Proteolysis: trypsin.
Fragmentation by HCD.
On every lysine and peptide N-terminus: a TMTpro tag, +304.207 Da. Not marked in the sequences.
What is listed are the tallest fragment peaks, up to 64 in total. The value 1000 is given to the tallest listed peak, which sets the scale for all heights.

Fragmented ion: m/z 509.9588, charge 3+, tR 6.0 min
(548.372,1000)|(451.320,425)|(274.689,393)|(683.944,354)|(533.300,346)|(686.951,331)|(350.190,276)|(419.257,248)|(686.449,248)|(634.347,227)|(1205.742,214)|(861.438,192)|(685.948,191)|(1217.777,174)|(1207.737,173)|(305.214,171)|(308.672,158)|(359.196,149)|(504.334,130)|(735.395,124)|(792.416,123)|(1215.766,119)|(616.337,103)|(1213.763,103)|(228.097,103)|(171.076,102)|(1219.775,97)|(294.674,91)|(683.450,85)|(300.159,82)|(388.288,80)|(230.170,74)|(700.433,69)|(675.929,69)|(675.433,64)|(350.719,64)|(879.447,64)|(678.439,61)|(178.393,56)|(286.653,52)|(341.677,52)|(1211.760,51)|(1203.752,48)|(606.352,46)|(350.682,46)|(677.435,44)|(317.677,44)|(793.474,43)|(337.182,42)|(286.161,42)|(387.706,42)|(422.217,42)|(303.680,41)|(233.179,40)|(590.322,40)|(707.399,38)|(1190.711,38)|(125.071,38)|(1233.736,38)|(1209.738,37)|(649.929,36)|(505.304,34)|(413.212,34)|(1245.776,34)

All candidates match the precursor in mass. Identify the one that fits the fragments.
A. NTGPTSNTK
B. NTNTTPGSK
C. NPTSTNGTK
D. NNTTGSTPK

Option D: NNTTGSTPK.

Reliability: high
Fragment ions:
m/z 274.689: y2++
m/z 305.214: tag ion
m/z 419.257: b1+
m/z 451.320: y1+
m/z 505.304: a2+
m/z 533.300: b2+
m/z 548.372: y2+
m/z 606.352: a3+
m/z 616.337: b3-H2O+
m/z 634.347: b3+
m/z 707.399: a4+
m/z 735.395: b4+
m/z 792.416: b5+
m/z 793.474: y5+
m/z 861.438: b6-H2O+
m/z 879.447: b6+